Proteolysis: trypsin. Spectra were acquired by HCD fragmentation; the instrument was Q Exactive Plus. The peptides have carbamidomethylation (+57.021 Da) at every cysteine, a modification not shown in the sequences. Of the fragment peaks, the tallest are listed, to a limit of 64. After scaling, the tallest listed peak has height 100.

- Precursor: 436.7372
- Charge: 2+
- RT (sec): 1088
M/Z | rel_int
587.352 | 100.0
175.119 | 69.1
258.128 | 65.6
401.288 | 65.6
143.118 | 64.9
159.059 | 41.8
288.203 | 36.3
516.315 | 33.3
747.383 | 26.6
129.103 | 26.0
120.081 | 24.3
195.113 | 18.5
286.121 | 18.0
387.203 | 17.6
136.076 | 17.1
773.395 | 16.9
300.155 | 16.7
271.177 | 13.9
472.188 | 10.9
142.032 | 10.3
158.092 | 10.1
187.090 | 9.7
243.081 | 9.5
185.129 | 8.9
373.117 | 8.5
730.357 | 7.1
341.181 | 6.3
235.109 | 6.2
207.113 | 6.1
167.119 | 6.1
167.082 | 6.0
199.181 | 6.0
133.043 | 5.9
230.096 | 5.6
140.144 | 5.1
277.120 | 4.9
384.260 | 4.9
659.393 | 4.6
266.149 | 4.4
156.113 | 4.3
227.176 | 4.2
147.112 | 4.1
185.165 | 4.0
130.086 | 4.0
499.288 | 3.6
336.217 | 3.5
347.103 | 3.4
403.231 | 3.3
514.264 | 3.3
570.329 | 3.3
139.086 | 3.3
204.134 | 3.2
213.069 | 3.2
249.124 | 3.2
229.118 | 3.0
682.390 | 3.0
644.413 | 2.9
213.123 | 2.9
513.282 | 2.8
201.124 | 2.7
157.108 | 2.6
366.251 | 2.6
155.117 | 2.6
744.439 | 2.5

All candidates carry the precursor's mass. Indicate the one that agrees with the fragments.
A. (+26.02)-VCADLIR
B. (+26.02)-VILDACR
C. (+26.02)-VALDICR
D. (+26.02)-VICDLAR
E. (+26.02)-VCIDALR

(A)
How many b and y ions match? 8 for A, 2 for B, 2 for C, 2 for D and 5 for E.

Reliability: fairly high, 90%
Annotated peaks: 133.04 = imm(C(cam)), 157.11 = y1-H2O, 158.09 = y1-NH3, 175.12 = y1, 199.18 = internal LI-CO, 201.12 = internal DL-CO, 227.18 = internal LI, 229.12 = internal DL, 258.13 = a2, 271.18 = y2-NH3, 286.12 = b2, 288.20 = y2, 300.16 = internal ADL, 347.10 = internal CAD, 384.26 = y3-NH3, 401.29 = y3, 472.19 = b4, 499.29 = y4-NH3, 516.32 = y4, 570.33 = y5-NH3, 587.35 = y5, 730.36 = y6-NH3, 747.38 = y6